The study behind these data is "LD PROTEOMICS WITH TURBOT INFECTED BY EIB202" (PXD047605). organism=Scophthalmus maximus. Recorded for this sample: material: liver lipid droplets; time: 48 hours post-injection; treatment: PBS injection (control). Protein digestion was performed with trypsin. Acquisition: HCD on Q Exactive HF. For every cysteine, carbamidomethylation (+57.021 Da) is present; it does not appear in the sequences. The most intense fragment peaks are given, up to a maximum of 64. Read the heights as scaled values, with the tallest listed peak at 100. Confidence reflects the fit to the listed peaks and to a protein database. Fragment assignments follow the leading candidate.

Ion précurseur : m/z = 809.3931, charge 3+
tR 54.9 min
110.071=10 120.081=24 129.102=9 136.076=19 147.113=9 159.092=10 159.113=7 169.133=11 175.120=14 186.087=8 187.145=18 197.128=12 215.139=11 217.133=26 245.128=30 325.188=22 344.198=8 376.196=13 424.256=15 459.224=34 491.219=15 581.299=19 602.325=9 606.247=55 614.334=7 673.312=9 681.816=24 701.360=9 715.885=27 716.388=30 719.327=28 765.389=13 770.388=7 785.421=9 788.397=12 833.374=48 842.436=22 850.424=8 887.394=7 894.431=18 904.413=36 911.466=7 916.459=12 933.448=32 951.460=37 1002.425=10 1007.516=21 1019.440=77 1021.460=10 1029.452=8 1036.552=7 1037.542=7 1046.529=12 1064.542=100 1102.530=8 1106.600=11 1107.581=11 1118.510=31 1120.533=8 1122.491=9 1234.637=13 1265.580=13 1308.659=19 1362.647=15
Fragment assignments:
175.120 y1
376.196 y3
491.219 y4
606.247 y5
719.327 y6
833.374 y7
904.413 y8
1019.440 y9
1118.510 y10
1265.580 y11
1362.647 y12
681.816 y12^2
215.139 b2
614.334 b5
701.360 b6
788.397 b7
951.460 b8
1064.542 b9
581.299 b10^2
1308.659 b11
245.128 y2-NH3
887.394 y8-NH3
1002.425 y9-NH3
673.312 y12-NH3^2
197.128 b2-H2O
770.388 b7-H2O
933.448 b8-H2O
1046.529 b9-H2O
187.145 a2
1036.552 a9
186.087 int AN
344.198 int PFV
459.224 int PFVD
110.071 Imm-H
120.081 Imm-F
136.076 Imm-Y
Matches:
- TIVYHSSYLPFVDANIDDNSR (prob. 99%)
Calculated mass: 2425.1550 Da | Precursor mass error: +1.0 ppm | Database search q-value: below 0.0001
Probably co-isolated: SVPVQVLEYGEAVAR, 2+, precursor 808.94. Ions: y6 602.325, y7 765.389, y8 894.431, y9 1007.516, y11 1234.637